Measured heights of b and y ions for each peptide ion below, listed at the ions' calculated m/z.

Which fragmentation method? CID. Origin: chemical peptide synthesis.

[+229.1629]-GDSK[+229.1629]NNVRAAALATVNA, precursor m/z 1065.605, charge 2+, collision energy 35
```
	1844.019 | 1 y16
	1728.992 | 16 y15
	1726.996 | 2 b13
	1655.959 | 3 b12
	1641.960 | 2 y14
	1542.875 | 4 b11
	1471.838 | 3 b10
	1400.801 | 1 b9
	1329.764 | 4 b8
	1284.702 | 5 y13
	1173.663 | 7 b7
	1170.659 | 5 y12
	1074.594 | 5 b6
	1021.081 | 100 b16^2
	964.060 | 39 b15^2
	960.551 | 7 b5
	957.548 | 8 y10
	922.513 | 4 y16^2
	914.526 | 47 b14^2
	865.000 | 61 y15^2
	864.002 | 47 b13^2
	846.509 | 5 b4
	828.483 | 36 b12^2
	821.484 | 8 y14^2
	771.941 | 21 b11^2
	736.423 | 11 b10^2
	700.904 | 4 b9^2
	665.386 | 6 b8^2
	588.335 | 1 y6
	489.251 | 1 b3
	402.219 | 14 b2
```

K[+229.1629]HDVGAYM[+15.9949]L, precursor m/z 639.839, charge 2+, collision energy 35
```
	1000.541 | 18 b7
	837.478 | 24 b6
	784.355 | 8 y7
	766.441 | 6 b5
	709.419 | 25 b4
	669.328 | 8 y6
	610.351 | 15 b3
	574.292 | 100 b8^2
	570.259 | 8 y5
	500.774 | 44 b7^2
	495.324 | 16 b2
	461.210 | 1 y8^2
	442.201 | 12 y3
	419.243 | 19 b6^2
	383.724 | 2 b5^2
	279.137 | 9 y2
```

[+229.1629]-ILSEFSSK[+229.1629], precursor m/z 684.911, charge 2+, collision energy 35
```
	1026.567 | 100 y7
	993.545 | 6 b7
	913.483 | 77 y6
	906.513 | 15 b6
	826.451 | 24 y5
	819.481 | 21 b5
	697.408 | 50 y4
	672.413 | 39 b4
	550.340 | 34 y3
	543.370 | 21 b3
	513.787 | 2 y7^2
	463.308 | 19 y2
	457.245 | 7 y6^2
	456.338 | 40 b2
	376.276 | 15 y1
	343.254 | 53 b1
```

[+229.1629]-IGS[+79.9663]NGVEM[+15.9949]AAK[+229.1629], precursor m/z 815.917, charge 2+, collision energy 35
```
	1288.581 | 8 y10
	1255.559 | 28 b10
	1231.559 | 6 y9
	1184.522 | 12 b9
	1113.485 | 14 b8
	1064.561 | 100 y8
	966.450 | 49 b7
	950.518 | 23 y7
	893.496 | 8 y6
	837.407 | 40 b6
	794.428 | 57 y5
	738.339 | 24 b5
	681.317 | 10 b4
	665.385 | 42 y4
	616.283 | 4 y9^2
	567.274 | 5 b3
	532.784 | 2 y8^2
	518.350 | 24 y3
	475.763 | 1 y7^2
	447.313 | 27 y2
	400.276 | 13 b2
	376.276 | 55 y1
	343.254 | 23 b1
```

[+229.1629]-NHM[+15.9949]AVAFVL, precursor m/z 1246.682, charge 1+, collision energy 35
```
	1115.587 | 100 b8
	1016.518 | 54 b7
	903.476 | 4 y8
	869.450 | 28 b6
	798.413 | 29 b5
	699.345 | 9 b4
	628.307 | 7 b3
	481.272 | 5 b2
```

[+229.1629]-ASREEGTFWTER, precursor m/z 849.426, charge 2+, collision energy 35
```
	1523.733 | 100 b11
	1397.644 | 2 y11
	1394.690 | 7 b10
	1293.642 | 10 b9
	1154.511 | 24 y9
	1107.563 | 10 b8
	1025.469 | 34 y8
	960.495 | 5 b7
	896.426 | 93 y7
	802.426 | 93 b5
	762.370 | 83 b11^2
	738.357 | 7 y5
	699.326 | 7 y11^2
	697.849 | 7 b10^2
	673.383 | 29 b4
	655.810 | 5 y10^2
	647.325 | 17 b9^2
	591.289 | 10 y4
	544.340 | 17 b3
	405.209 | 10 y3
	388.239 | 10 b2
	304.162 | 5 y2
	301.207 | 5 b1
```

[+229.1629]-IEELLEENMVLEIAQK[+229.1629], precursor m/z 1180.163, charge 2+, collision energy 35
```
	1984.051 | 15 b15
	1888.030 | 12 y14
	1855.992 | 13 b14
	1784.955 | 24 b13
	1758.987 | 22 y13
	1671.871 | 46 b12
	1645.903 | 40 y12
	1542.829 | 37 b11
	1532.819 | 62 y11
	1429.745 | 78 b10
	1403.777 | 62 y10
	1330.676 | 66 b9
	1274.734 | 82 y9
	1199.636 | 54 b8
	1160.691 | 27 y8
	1085.593 | 89 b7
	1029.651 | 55 y7
	1009.040 | 10 y15^2
	956.550 | 100 b6
	944.519 | 9 y14^2
	930.582 | 82 y6
	879.997 | 3 y13^2
	827.508 | 86 b5
	823.455 | 4 y12^2
	817.498 | 54 y5
	766.913 | 1 y11^2
	714.424 | 97 b4
	702.392 | 2 y10^2
	688.456 | 50 y4
	637.871 | 4 y9^2
	601.339 | 85 b3
	580.849 | 2 y8^2
	575.371 | 68 y3
	504.334 | 30 y2
	472.297 | 37 b2
	376.276 | 39 y1
	343.254 | 8 b1
```

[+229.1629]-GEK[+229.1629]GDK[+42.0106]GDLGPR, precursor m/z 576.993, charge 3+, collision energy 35
```
	784.431 | 8 y7
	777.930 | 2 b11^2
	729.404 | 7 b10^2
	700.893 | 4 b9^2
	657.372 | 3 y10^2
	644.351 | 100 b8^2
	558.327 | 2 b6^2
	557.304 | 6 y5
	473.274 | 20 b5^2
	442.277 | 44 y4
	416.234 | 2 b2
```

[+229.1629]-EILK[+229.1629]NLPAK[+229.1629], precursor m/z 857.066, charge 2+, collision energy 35
```
	1354.919 | 16 y8
	1337.856 | 21 b8
	1266.819 | 1 b7
	1241.835 | 19 y7
	1169.766 | 77 b6
	1128.750 | 17 y6
	1056.682 | 36 b5
	942.639 | 35 b4
	771.493 | 35 y5
	677.963 | 57 y8^2
	669.431 | 8 b8^2
	657.450 | 18 y4
	633.913 | 4 b7^2
	621.421 | 11 y7^2
	585.381 | 25 b3
	564.879 | 6 y6^2
	544.366 | 100 y3
	528.845 | 5 b5^2
	472.297 | 17 b2
	471.823 | 2 b4^2
	447.313 | 5 y2
	386.250 | 1 y5^2
	376.276 | 30 y1
	359.213 | 15 b1
```